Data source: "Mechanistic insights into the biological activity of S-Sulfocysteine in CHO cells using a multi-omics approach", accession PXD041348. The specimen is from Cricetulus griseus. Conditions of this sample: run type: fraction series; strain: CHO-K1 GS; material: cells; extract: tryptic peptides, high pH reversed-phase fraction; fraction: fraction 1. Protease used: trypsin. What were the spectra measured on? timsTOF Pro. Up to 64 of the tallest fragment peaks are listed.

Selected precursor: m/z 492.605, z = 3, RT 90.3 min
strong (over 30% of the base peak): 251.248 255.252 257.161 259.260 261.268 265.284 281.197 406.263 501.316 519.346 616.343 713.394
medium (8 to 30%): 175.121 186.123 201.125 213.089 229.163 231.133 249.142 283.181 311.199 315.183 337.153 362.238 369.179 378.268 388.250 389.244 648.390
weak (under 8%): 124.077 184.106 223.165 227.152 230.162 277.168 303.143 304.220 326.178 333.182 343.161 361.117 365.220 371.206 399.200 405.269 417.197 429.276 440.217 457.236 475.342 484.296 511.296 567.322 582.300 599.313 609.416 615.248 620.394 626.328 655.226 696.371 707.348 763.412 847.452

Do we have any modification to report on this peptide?
Yes. Reportable: a TMTpro tag on the N-terminus.

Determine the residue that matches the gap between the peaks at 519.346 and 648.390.
It works out to 129.044, which fits glutamate (E) (residue mass 129.043).

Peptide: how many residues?
Number of residues: 10.

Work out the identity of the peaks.
175.121: y1+
501.316: y4+
616.343: y5+
713.394: y6+
406.263: b1+
519.346: b2+
648.390: b3+
763.412: b4+
257.161: y2-NH3+
371.206: y3-NH3+
599.313: y5-NH3+
696.371: y6-NH3+
378.268: a1+
620.394: a3+
343.161: internal-DLN
440.217: internal-PDLN

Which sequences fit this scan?
[TMTpro]-TLEDPDLNVR [secure, 99%]

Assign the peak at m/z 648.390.
m/z 648.390 is assigned as b3+, that is, the first 3 residues (TLE), charge 1+.

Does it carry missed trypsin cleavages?
Zero.

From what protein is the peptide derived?
Cullin-associated NEDD8-dissociated protein 1 isoform X2 (Cand1, A0A9J7F529), residues 1014 to 1023; number of other genes with the same peptide: 1.

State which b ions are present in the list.
b1, b2, b3 and b4.